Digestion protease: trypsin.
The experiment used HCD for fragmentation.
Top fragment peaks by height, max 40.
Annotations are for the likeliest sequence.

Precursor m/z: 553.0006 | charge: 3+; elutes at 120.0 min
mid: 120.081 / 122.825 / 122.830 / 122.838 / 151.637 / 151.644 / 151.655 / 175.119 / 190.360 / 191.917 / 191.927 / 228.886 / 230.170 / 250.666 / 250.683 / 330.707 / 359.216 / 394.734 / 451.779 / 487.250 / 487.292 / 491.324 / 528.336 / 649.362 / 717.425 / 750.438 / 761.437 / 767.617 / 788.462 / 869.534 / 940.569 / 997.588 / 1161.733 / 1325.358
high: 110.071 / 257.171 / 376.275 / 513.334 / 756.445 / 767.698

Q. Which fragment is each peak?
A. {"376.275": "y1", "513.334": "y2", "257.171": "y2++", "330.707": "y3++", "717.425": "y4", "359.216": "y4++", "788.462": "y5", "394.734": "y5++", "528.336": "b3", "756.445": "b5", "869.534": "b6", "940.569": "b7", "997.588": "b8", "649.362": "y10-NH3++", "110.071": "H immonium", "120.081": "F immonium", "230.170": "tag ion"}

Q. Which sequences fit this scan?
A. [+229.1629]-LQGLDLAGFHK[+229.1629]
Probability correct: 99%

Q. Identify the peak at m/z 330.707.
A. m/z 330.707 = y3++; the last 3 residues (FHK), charge 2+.

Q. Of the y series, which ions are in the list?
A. y1, y2, y3, y4 and y5.

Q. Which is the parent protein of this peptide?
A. Alpha-acetolactate decarboxylase (ald, A0A1L7B4S3), residues 88 to 98 (not unique: other genes encoding it, 2).